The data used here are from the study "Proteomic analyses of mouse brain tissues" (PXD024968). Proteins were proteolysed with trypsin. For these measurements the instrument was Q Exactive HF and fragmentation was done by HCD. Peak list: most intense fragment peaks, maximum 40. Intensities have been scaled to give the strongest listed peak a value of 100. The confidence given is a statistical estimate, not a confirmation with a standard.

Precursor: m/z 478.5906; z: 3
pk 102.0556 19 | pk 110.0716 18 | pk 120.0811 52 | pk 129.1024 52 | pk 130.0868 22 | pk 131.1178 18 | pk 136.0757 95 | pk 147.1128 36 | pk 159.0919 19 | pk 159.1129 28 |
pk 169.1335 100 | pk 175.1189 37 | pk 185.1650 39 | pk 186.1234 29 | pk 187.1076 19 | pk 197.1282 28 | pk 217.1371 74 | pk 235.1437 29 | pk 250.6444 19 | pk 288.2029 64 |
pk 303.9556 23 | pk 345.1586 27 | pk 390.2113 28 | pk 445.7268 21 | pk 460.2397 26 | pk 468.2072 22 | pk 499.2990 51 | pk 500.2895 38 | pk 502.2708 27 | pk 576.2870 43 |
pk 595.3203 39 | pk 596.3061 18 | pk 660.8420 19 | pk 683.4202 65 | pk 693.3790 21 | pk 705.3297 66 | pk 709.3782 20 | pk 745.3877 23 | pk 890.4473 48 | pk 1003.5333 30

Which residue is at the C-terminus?
The residue is arginine (R).

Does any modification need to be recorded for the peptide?
Yes, carbamidomethylation on K6.

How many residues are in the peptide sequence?
Length: 12 residues.

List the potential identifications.
IMSVIK[Carbamidomethyl]EWGTGR (prob. 0.90)

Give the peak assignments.
imm(E) = 102.0556, imm(W) = 159.0919, y1+ = 175.1189, a2+ = 217.1371, WGT internal = 345.1586, y4+ = 390.2113, y7++ = 445.7268, y8++ = 502.2708, y5+ = 576.2870, y10++ = 595.3203, y11++ = 660.8420, y6+ = 705.3297, y7+ = 890.4473, y8+ = 1003.5333

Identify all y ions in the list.
y1, y4, y5, y6, y7, y8, y10 and y11.